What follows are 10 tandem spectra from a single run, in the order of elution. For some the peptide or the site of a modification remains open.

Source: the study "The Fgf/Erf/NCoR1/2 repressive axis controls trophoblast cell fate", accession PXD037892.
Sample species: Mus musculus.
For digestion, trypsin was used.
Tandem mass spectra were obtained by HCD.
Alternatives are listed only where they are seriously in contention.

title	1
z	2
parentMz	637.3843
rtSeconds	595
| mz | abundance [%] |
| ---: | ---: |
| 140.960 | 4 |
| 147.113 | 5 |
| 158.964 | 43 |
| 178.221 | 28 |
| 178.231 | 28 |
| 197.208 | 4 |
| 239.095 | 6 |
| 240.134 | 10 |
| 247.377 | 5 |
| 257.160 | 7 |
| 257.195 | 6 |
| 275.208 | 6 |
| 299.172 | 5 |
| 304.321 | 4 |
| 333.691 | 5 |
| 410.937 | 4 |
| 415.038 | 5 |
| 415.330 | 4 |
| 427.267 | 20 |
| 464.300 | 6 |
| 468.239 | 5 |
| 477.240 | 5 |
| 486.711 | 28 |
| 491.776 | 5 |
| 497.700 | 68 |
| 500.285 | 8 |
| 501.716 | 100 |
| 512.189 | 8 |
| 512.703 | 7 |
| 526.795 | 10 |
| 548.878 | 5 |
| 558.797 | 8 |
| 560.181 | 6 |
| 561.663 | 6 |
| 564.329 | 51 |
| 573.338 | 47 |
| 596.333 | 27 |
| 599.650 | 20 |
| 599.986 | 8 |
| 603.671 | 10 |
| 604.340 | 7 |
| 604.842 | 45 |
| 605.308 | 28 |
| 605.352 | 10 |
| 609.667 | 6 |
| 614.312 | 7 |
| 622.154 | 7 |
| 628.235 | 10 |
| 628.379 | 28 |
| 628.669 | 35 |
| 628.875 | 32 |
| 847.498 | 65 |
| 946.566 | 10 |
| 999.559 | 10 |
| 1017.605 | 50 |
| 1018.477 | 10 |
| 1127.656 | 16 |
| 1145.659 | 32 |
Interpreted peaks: [(147.11, "y1+"), (240.13, "b2-NH3+"), (257.16, "b2+"), (257.20, "y2-H2O+"), (275.21, "y2+"), (299.17, "int. QAV"), (427.27, "b4+"), (491.78, "b9-NH3++"), (500.29, "b9++"), (564.33, "b10++"), (573.34, "y10++"), (628.38, "precursor-H2O++"), (628.88, "precursor-NH3++"), (847.50, "y7+"), (946.57, "y8+"), (999.56, "b9+"), (1017.61, "y9+"), (1127.66, "b10+"), (1145.66, "y10+")]
Top candidate: KQAVPEKPVKK plus a sodium ion in place of a proton (+21.982 Da), site not determined
ID confidence: highly likely
From protein: Activated RNA polymerase II transcriptional coactivator p15 (Sub1, P11031) | Species: Mus musculus

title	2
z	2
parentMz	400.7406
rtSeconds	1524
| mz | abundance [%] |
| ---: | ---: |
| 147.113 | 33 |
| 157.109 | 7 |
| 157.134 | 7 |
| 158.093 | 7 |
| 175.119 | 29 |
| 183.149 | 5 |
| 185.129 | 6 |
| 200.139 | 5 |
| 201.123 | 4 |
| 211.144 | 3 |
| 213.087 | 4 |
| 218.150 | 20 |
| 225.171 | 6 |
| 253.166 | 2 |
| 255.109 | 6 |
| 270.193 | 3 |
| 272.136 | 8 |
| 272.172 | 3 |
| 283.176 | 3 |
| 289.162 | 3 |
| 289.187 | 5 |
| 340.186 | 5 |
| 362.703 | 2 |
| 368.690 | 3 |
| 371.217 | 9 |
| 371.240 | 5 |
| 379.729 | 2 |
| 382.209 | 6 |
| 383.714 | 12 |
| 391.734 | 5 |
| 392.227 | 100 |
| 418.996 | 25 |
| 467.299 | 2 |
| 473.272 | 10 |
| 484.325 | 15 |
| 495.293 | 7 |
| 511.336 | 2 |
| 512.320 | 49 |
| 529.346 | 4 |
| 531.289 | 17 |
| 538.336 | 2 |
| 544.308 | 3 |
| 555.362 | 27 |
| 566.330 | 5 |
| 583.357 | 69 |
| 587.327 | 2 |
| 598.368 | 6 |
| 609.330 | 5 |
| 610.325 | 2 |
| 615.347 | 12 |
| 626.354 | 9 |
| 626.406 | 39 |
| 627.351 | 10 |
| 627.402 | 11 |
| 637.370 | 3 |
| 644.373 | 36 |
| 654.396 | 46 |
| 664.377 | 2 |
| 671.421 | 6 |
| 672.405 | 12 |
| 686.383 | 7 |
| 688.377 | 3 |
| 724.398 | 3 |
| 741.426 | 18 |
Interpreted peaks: [(147.11, "y1+"), (157.13, "a2+"), (185.13, "b2+"), (200.14, "y2-H2O+"), (201.12, "y2-NH3+"), (218.15, "y2+"), (473.27, "y5+"), (544.31, "y6+"), (615.35, "y7+"), (686.38, "y8+")]
Top candidate: LAAAPTGAK via the M+1 peak
ID confidence: more likely than not

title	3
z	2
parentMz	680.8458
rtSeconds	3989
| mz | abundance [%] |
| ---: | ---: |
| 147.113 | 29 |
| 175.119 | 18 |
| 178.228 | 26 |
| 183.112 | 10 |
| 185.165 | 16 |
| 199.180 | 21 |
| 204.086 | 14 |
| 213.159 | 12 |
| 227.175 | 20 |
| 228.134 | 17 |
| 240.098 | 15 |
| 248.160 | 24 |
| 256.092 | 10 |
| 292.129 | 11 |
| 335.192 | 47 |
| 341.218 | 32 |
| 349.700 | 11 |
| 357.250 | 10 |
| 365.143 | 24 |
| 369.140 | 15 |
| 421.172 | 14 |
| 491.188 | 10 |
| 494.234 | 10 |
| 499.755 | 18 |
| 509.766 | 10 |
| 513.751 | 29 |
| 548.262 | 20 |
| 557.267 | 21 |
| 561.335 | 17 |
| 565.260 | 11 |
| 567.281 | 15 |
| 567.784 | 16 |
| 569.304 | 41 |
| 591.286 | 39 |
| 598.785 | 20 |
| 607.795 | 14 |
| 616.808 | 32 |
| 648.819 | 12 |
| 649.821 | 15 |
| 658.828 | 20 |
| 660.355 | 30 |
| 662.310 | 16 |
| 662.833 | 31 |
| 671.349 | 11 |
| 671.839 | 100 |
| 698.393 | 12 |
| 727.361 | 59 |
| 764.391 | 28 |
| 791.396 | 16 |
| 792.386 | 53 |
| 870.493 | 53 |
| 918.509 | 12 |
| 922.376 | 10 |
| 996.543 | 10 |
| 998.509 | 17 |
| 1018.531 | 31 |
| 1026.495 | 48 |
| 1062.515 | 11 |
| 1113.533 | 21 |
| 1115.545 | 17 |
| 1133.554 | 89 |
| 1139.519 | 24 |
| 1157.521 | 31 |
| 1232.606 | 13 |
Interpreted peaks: [(147.11, "y1+"), (228.13, "b3+"), (248.16, "y2+"), (335.19, "y3+"), (365.14, "b4+"), (513.75, "b11++"), (548.26, "b12-H2O++"), (557.27, "b12++"), (567.28, "y11++"), (567.78, "y11++ isotope"), (569.30, "y5+"), (598.79, "b13-H2O++"), (607.80, "b13++"), (616.81, "y12++"), (671.84, "precursor-H2O++"), (764.39, "a9+"), (792.39, "b9+"), (996.54, "y10+"), (998.51, "a11+"), (1026.50, "b11+"), (1113.53, "b12+"), (1115.55, "y11-H2O+"), (1133.55, "y11+")]
Top candidate: GAVDGGLSIPHSTK plus a sodium ion in place of a proton (+21.982 Da), site not determined
ID confidence: highly likely
From protein: Large ribosomal subunit protein uL18 (Rpl5, P47962) | Species: Mus musculus

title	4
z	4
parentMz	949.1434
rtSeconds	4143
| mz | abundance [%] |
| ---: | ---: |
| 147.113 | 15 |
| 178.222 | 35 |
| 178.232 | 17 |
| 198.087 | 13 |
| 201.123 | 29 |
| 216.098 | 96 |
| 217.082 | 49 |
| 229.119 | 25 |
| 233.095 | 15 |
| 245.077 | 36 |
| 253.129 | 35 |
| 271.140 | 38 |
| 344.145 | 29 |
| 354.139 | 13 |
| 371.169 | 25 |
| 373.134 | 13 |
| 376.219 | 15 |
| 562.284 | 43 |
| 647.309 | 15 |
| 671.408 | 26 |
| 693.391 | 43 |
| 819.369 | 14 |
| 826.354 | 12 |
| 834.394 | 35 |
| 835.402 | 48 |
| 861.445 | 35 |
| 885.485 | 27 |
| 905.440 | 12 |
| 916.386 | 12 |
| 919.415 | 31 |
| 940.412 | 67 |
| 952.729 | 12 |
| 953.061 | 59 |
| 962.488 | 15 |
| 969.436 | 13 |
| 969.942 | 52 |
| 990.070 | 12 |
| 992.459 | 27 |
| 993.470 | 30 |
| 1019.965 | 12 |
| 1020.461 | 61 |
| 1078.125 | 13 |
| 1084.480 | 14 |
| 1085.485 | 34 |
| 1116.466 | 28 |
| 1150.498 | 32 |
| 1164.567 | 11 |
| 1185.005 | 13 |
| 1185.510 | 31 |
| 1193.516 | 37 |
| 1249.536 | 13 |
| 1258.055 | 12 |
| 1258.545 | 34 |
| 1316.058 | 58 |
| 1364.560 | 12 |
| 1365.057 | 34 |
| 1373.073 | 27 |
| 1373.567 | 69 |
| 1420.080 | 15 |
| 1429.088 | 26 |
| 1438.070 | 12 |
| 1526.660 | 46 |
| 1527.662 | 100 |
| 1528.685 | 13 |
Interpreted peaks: [(147.11, "y1+"), (198.09, "b3-H2O+"), (216.10, "b3+"), (344.15, "int. DLD"), (373.13, "int. DEQ"), (376.22, "y3+"), (562.28, "y5+"), (826.35, "y15++"), (861.45, "y8+"), (962.49, "y9+"), (969.44, "y18++"), (969.94, "y18++ isotope"), (1019.97, "y19++"), (1020.46, "y19++ isotope"), (1084.48, "y20++"), (1185.01, "y22-NH3++"), (1185.51, "y22-NH3++ isotope"), (1193.52, "y22++"), (1249.54, "y23-NH3++"), (1258.06, "y23++"), (1364.56, "y25-NH3++"), (1365.06, "y25-NH3++ isotope"), (1373.07, "y25++"), (1373.57, "y25++ isotope")]
Top candidate: GGTMTDLDEQDDESMETTGKDEDENSTGNKGEQTK via the M+1 peak
ID confidence: highly likely
Bonds covered: 13 of 34 | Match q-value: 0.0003 | From protein: SWI/SNF complex subunit SMARCC2 (Smarcc2, Q6PDG5) | Species: Mus musculus

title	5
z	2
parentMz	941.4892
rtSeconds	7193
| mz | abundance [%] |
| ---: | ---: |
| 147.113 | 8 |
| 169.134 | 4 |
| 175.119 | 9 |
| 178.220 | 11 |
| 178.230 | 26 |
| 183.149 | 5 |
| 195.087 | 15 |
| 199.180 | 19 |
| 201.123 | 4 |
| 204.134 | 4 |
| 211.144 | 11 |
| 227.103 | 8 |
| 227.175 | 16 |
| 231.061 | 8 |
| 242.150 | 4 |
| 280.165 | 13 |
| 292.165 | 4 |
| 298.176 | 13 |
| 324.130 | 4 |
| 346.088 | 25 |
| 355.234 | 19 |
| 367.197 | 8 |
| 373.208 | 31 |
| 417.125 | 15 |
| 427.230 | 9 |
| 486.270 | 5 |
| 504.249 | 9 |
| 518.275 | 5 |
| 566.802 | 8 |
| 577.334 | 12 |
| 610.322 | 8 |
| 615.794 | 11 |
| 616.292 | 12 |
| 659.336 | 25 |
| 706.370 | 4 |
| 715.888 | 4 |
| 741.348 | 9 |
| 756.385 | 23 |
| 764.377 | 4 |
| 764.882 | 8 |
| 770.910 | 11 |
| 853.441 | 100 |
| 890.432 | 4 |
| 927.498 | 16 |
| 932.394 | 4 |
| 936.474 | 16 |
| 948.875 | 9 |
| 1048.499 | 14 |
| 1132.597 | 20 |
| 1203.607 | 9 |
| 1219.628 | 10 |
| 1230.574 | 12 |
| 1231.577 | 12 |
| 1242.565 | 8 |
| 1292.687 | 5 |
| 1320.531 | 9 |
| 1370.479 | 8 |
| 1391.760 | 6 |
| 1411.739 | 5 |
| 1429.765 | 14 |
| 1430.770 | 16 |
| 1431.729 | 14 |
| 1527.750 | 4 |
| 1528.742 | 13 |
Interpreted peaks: [(147.11, "y1+"), (183.15, "int. PL-CO"), (199.18, "a2+"), (201.12, "int. LS"), (211.14, "int. PL"), (227.18, "b2+"), (242.15, "int. LQ"), (280.17, "int. PLS-H2O"), (292.17, "int. PPP"), (298.18, "int. PLS"), (355.23, "b3+"), (427.23, "y9++"), (518.28, "y11-H3PO4++"), (566.80, "y12-H3PO4++"), (610.32, "y13-H3PO4++"), (615.79, "y12++"), (616.29, "y12++ isotope"), (659.34, "y7+"), (756.39, "y8+"), (764.38, "y15++"), (764.88, "y15++ isotope"), (853.44, "y9+"), (936.47, "y10-H3PO4+"), (1132.60, "y12-H3PO4+"), (1219.63, "y13-H3PO4+"), (1230.57, "y12+"), (1231.58, "y12+ isotope"), (1429.77, "y15-H3PO4+"), (1430.77, "y15-H3PO4+ isotope"), (1527.75, "y15+")]
Top candidate: LLQPLSPVT(ph)PPPPSSGSK
ID confidence: almost certain
Bonds covered: 7 of 17 | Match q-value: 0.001 | From protein: Histone-lysine N-methyltransferase SETD5 (Setd5, Q5XJV7) | Species: Mus musculus

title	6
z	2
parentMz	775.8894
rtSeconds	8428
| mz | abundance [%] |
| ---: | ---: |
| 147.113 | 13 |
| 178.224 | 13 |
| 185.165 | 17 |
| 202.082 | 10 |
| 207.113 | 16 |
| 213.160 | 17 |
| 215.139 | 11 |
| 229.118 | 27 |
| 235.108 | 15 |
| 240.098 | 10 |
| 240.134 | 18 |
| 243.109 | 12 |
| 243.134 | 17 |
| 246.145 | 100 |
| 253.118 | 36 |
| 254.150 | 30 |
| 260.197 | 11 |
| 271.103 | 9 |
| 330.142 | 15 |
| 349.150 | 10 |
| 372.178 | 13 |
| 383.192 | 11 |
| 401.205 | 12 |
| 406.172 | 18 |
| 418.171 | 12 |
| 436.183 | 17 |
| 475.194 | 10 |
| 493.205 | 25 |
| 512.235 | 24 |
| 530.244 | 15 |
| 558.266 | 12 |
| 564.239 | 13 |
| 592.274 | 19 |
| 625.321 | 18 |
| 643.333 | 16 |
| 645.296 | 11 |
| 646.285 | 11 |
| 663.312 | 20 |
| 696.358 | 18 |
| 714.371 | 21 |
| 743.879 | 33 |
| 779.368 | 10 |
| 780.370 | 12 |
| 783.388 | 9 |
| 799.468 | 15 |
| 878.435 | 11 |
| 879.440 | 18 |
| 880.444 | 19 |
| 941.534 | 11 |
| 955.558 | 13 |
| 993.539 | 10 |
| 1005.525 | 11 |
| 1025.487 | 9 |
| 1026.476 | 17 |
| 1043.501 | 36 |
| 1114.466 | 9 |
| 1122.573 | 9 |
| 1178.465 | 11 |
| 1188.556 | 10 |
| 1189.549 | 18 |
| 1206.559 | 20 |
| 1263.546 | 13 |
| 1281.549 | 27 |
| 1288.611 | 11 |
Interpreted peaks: [(229.12, "y2-NH3+"), (246.15, "y2+"), (254.15, "b3-H2O+"), (330.14, "int. SNQ"), (372.18, "int. IEE"), (383.19, "b4-H2O+"), (401.21, "b4+"), (406.17, "int. NQY"), (493.21, "int. SNQY"), (512.24, "b5-H2O+"), (530.24, "b5+"), (625.32, "b6-H2O+"), (643.33, "b6+"), (696.36, "b7-H2O+"), (714.37, "b7+"), (783.39, "b8-H2O+"), (1025.49, "b10-H2O+"), (1026.48, "b10-NH3+"), (1043.50, "b10+"), (1188.56, "b11-H2O+"), (1189.55, "b11-NH3+"), (1206.56, "b11+"), (1288.61, "b12-NH3+")]
Top candidate: GTIEELASNQYVIN
ID confidence: almost certain
Bonds covered: 7 of 13 | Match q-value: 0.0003 | From protein: DNA topoisomerase 2-alpha (Top2a, Q01320) | Species: Mus musculus | Termini: one end was not made by the enzyme

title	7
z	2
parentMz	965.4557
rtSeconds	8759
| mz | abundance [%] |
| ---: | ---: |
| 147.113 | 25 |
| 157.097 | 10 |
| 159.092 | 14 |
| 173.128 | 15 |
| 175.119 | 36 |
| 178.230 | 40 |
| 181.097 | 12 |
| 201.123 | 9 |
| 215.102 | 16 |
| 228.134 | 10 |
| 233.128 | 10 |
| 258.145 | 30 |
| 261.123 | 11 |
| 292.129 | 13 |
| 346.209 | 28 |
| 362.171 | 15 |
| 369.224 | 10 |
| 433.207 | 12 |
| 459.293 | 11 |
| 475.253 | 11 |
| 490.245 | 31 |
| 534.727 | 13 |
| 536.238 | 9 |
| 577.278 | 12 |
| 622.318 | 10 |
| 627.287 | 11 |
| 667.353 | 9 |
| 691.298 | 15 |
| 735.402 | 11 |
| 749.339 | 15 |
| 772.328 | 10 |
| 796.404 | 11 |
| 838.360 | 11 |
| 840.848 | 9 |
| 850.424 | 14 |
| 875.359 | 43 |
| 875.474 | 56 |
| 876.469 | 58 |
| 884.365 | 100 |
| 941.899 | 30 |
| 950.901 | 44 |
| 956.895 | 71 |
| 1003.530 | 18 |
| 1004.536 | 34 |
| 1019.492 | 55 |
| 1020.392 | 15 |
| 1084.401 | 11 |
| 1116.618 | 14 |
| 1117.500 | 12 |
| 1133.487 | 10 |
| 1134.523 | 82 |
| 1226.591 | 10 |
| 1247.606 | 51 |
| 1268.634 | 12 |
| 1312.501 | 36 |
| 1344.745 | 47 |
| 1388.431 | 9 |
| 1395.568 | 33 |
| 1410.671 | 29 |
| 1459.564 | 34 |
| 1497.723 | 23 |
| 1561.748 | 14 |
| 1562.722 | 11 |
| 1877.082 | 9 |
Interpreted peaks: [(175.12, "y1+"), (215.10, "b2+"), (362.17, "b3+"), (433.21, "b4+"), (490.25, "y4+"), (577.28, "y5+"), (1019.49, "y9+"), (1117.50, "y10-NH3+"), (1134.52, "y10+"), (1247.61, "y11+"), (1410.67, "y12+")]
Top candidate: DVFASYLN(deam)SNIQSPSMR
ID confidence: almost certain
Bonds covered: 10 of 16 | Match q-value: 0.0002 | From protein: Zinc finger CCHC domain-containing protein 8 (Zcchc8, Q9CYA6) | Species: Mus musculus

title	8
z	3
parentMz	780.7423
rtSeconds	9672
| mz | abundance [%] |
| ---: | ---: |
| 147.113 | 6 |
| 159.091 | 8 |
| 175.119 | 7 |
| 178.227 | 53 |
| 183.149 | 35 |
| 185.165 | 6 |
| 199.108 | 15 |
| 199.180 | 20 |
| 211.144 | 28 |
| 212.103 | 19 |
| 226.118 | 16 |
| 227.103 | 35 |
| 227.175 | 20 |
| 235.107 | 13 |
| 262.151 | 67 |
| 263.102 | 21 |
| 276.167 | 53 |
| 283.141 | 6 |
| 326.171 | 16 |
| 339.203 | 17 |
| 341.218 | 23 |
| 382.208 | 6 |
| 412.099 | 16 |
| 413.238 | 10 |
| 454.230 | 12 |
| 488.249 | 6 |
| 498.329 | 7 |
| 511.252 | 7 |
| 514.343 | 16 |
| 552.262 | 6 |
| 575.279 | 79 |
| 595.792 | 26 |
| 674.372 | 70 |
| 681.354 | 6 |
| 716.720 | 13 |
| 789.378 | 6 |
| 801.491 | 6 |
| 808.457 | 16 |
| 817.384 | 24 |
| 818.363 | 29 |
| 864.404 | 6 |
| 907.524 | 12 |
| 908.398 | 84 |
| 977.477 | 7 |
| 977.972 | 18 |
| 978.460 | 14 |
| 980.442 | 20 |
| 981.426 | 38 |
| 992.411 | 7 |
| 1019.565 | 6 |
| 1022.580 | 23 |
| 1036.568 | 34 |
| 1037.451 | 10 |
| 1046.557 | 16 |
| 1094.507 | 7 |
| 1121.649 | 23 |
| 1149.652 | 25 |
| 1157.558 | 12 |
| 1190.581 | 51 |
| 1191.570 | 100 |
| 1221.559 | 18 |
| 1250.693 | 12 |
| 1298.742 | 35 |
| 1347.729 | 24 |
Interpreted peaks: [(175.12, "y1+"), (199.18, "a2+"), (227.18, "b2+"), (276.17, "y2+"), (283.14, "int. GPQ"), (382.21, "int. GPQV"), (413.24, "b4+"), (454.23, "int. PQVE"), (575.28, "y5+"), (808.46, "b8+"), (818.36, "y7+"), (907.52, "b9+"), (981.43, "y8+"), (1036.57, "b10+"), (1094.51, "y9+"), (1121.65, "a11+"), (1149.65, "b11+"), (1191.57, "y10+")]
Top candidate: ILEGLGPQVELPLYN(deam)QPSDTR
ID confidence: more likely than not
Alternative assignments: ILEGLGPQVELPLYNQ(deam)PSDTR - less likely
Positional isomers that this scan does not fully resolve.
From protein: Nuclear receptor corepressor 2 (Ncor2, Q9WU42) | Species: Mus musculus

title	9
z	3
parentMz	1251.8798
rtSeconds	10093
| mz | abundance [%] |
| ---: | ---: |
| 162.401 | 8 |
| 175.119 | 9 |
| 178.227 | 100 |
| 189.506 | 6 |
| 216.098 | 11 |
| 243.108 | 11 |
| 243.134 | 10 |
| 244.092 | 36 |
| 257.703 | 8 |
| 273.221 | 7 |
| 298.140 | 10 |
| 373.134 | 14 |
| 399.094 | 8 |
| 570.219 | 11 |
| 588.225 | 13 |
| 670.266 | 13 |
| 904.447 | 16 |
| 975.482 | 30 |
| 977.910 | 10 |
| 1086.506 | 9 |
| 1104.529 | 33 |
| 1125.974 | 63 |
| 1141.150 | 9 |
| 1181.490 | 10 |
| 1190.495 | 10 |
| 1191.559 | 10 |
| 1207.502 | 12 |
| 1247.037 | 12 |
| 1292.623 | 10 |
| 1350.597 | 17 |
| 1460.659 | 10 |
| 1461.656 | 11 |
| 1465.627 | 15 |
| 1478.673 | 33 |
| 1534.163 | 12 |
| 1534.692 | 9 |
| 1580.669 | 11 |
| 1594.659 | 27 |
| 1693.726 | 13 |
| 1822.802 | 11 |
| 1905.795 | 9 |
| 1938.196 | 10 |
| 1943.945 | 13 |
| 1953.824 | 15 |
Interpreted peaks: [(175.12, "y1+"), (216.10, "a2+"), (243.13, "int. EL"), (244.09, "b2+"), (298.14, "int. PEA"), (373.13, "b3+"), (570.22, "b5-H2O+"), (588.23, "b5+"), (670.27, "b6-NH3+"), (904.45, "y8+"), (975.48, "y9+"), (1086.51, "y10-H2O+"), (1104.53, "y10+"), (1125.97, "y20++"), (1181.49, "y21-H2O++"), (1190.50, "y21++"), (1247.04, "y22++"), (1350.60, "y12+"), (1465.63, "y13+"), (1594.66, "y14+"), (1693.73, "y15+"), (1953.82, "y17+")]
Top candidate: NEENTVEMAELLEPEAMEVEDMDEAGKEQASER via the M+1 peak
ID confidence: almost certain
Bonds covered: 15 of 32 | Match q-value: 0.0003 | From protein: Small subunit processome component 20 homolog (Utp20, Q5XG71) | Species: Mus musculus

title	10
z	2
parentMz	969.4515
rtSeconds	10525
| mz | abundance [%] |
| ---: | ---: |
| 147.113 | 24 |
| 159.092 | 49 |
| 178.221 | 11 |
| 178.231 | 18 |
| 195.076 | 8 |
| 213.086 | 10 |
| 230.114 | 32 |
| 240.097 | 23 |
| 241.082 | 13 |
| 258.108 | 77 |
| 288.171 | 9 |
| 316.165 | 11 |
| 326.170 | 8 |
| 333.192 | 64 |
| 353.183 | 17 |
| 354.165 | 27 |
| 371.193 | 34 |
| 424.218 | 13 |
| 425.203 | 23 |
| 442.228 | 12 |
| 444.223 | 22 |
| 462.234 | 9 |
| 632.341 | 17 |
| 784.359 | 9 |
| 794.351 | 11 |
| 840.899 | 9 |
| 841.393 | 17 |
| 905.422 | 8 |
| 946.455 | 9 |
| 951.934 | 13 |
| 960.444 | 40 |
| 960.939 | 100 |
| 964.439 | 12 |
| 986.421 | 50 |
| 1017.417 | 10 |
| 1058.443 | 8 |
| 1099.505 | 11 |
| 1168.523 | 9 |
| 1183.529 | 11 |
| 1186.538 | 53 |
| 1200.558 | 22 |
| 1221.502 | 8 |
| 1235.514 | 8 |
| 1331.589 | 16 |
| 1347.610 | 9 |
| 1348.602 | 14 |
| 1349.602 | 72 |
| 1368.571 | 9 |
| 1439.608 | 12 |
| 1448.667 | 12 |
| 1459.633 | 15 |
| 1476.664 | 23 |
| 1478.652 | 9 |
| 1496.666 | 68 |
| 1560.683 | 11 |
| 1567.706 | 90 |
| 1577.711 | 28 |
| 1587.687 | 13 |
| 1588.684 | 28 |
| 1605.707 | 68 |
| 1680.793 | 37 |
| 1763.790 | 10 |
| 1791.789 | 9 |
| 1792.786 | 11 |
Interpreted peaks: [(147.11, "y1+"), (159.09, "W immonium"), (230.11, "a2+"), (240.10, "b2-H2O+"), (241.08, "b2-NH3+"), (258.11, "b2+"), (316.17, "y2-NH3+"), (333.19, "y2+"), (353.18, "b3-H2O+"), (354.17, "b3-NH3+"), (371.19, "b3+"), (424.22, "b4-H2O+"), (425.20, "b4-NH3+"), (442.23, "b4+"), (444.22, "y3-H2O+"), (462.23, "y3+"), (784.36, "y12++"), (840.90, "y13++"), (905.42, "y14++"), (960.44, "precursor-H2O++"), (960.94, "precursor-NH3++"), (986.42, "y7+"), (1099.51, "y8+"), (1168.52, "y9-H2O+"), (1183.53, "b10-NH3+"), (1186.54, "y9+"), (1200.56, "b10+"), (1331.59, "y10-H2O+"), (1347.61, "b11+"), (1348.60, "b11+ isotope"), (1349.60, "y10+"), (1448.67, "a12+"), (1459.63, "b12-NH3+"), (1476.66, "b12+"), (1478.65, "y11-H2O+"), (1496.67, "y11+"), (1567.71, "y12+"), (1577.71, "a13+"), (1587.69, "b13-H2O+"), (1588.68, "b13-NH3+"), (1605.71, "b13+"), (1680.79, "y13+"), (1763.79, "a14+"), (1791.79, "b14+"), (1792.79, "b14+ isotope")]
Top candidate: QEIAFYSLPEFEEWK + a sodium ion in place of a proton (+21.982 Da) (site open)
ID confidence: highly likely
From protein: DNA topoisomerase 2-alpha (Top2a, Q01320) | Species: Mus musculus